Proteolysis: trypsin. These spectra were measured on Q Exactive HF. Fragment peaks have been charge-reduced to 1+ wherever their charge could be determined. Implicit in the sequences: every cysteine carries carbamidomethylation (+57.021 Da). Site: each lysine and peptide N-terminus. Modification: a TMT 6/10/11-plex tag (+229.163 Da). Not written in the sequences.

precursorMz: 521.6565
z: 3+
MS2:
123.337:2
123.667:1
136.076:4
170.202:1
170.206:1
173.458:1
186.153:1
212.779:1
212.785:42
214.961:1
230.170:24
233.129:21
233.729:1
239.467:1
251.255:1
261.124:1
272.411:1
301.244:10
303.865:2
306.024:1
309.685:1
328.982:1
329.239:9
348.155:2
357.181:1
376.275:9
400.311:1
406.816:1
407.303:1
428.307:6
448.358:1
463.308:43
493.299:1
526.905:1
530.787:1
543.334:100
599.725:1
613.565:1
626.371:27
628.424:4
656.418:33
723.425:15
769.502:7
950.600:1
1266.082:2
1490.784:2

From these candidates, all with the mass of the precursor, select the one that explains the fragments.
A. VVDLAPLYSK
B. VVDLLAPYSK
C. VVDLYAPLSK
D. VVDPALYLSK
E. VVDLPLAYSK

VVDLLAPYSK (B). In terms of matched b and y ions, the counts are 7 for A, 9 for B, 6 for C, 5 for D and 7 for E.

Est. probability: 0.99
Peak assignments: 376.275: y_1, 463.308: y_2, 626.371: y_3, 723.425: y_4, 329.239: b_1, 428.307: b_2, 543.334: b_3, 656.418: b_4, 769.502: b_5, 301.244: a_1, 400.311: a_2, 628.424: a_4, 233.129: PY-CO internal, 261.124: PY internal, 348.155: PYS internal, 136.076: imm(Y), 230.170: whole tag